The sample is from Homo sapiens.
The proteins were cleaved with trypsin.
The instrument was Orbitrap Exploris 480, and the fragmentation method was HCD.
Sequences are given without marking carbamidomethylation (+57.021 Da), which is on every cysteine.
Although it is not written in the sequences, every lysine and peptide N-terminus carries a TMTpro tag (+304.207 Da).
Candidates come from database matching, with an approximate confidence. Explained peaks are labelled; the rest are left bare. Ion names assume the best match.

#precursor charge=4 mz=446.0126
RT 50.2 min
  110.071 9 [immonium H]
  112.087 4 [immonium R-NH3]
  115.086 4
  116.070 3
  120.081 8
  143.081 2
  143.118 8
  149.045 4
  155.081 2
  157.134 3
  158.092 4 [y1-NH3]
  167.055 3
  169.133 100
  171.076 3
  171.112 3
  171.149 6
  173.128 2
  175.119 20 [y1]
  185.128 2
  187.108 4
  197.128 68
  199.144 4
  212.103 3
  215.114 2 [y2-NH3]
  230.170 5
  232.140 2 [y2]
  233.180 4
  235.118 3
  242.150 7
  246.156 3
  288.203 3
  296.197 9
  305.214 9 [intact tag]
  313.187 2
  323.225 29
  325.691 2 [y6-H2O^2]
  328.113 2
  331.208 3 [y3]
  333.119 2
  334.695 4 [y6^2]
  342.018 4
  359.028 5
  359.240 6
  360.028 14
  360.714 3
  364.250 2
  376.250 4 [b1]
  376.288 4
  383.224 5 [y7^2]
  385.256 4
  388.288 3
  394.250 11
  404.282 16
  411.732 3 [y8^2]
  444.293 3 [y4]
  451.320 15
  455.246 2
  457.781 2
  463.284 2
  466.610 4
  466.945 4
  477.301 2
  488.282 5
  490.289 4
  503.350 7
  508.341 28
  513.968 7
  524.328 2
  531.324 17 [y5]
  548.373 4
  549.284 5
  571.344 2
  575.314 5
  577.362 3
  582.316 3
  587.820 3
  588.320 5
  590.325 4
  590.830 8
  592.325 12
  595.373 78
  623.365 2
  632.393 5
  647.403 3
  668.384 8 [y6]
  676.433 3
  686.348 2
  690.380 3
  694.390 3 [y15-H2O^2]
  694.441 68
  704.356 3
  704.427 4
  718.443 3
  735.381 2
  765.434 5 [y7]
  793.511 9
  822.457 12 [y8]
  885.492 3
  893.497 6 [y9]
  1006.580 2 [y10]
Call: AGLAASLAGPHSIVGR
Match confidence: 0.90
Also possible: n/a
Modified residues: only the fixed ones; Elemental formula: C72[13C]7H134N22[15N]2O22; Theoretical neutral mass: 1780.0280 Da; Mass error: -3.8 ppm; Measured neutral mass: 1780.021 Da
Looks chimeric with: VVEESELAR (3+, m/z 445.92): y2 246.156, y3 359.240, y4 488.282, b2 503.350, y5 575.314, b3 632.393, y6 704.356